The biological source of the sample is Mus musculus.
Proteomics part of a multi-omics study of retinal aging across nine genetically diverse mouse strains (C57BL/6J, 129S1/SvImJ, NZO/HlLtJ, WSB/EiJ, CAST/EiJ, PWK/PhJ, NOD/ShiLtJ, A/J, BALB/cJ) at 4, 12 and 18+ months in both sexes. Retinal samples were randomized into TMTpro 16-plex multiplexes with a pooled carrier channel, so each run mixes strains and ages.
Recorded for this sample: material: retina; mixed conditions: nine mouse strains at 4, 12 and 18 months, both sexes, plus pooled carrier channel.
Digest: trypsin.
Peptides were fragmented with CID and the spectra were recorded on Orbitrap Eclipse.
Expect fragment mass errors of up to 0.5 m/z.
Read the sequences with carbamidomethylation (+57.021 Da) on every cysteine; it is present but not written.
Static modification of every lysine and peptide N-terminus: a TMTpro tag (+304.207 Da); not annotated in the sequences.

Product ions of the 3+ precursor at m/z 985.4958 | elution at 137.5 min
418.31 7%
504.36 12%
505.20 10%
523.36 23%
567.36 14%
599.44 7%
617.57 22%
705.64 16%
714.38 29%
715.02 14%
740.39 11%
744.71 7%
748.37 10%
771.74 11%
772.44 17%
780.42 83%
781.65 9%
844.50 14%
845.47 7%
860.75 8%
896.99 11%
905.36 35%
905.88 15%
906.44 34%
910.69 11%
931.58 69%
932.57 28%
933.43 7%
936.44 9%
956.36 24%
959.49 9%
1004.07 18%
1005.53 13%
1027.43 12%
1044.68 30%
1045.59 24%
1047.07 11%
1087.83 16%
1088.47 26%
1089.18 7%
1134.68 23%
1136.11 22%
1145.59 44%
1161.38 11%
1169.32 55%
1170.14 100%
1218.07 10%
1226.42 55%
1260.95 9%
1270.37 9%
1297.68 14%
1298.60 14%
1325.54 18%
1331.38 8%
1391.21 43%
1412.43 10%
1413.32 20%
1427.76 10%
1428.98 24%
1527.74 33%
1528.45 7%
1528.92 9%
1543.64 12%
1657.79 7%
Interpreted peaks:
y4+ 504.36
b2+ 523.36
y5-H2O+ 599.44
y13-H2O++ 705.64
y13++ 714.38
b4+ 780.42
y7+ 844.50
y7+ 13C 845.47
b13++ 905.36
y8+ 931.58
y8+ 13C 932.57
b14++ 956.36
b6+ 1005.53
y9+ 1044.68
y9+ 13C 1045.59
b16-H2O++ 1047.07
y19++ 1088.47
b7+ 1134.68
y10+ 1145.59
b18++ 1169.32
b19++ 1226.42
b8+ 1297.68
b8+ 13C 1298.60
y13+ 1427.76
b10+ 1527.74
y15+ 1657.79
Proposed peptide: AFEQPQEYDDPNATISNILSELR
Assignment confidence: 99%
Modified residues: only the fixed ones; Explained intensity: 54%; Bond coverage: 12 of 22; Observed mass: 2953.466 Da; Residues whose order the peaks leave open: A1-F2, E3-Q4, P5-Q6, P11-A13, N17-I18, S20-R23